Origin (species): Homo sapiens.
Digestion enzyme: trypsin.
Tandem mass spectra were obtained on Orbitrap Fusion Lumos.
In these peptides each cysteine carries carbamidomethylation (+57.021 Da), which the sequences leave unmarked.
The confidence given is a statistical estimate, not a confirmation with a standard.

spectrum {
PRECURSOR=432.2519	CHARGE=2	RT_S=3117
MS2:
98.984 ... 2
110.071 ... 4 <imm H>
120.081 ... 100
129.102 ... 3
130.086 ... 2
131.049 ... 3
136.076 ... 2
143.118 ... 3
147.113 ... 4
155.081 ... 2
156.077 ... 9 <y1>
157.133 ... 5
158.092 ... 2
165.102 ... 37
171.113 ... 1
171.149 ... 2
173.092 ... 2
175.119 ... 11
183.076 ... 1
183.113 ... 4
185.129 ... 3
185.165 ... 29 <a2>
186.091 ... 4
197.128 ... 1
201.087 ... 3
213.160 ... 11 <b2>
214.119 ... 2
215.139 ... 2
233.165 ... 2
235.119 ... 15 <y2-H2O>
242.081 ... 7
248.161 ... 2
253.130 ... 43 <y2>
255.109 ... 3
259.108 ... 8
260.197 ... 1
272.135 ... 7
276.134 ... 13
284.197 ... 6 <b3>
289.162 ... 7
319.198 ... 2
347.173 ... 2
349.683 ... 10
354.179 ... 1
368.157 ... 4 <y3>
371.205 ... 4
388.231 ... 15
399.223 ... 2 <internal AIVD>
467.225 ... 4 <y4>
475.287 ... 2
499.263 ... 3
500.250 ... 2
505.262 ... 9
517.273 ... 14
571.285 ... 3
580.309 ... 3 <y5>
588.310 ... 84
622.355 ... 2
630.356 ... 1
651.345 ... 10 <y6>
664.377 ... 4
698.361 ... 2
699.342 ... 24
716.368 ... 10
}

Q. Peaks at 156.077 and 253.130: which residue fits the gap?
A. Delta = 97.053; match: proline (P) (residue mass 97.053).

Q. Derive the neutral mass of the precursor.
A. 862.489 Da, obtained as 2 × (m/z − 1.00728).

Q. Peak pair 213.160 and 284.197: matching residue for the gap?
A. Taking the difference yields 71.037, in agreement with alanine (A), residue mass 71.037.

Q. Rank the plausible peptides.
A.
- LVAIVDPH, probability 99%

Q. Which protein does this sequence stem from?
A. Neutral alpha-glucosidase AB (GANAB, Q14697), residues 463 to 470.

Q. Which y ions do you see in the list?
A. y1, y2, y3, y4, y5 and y6.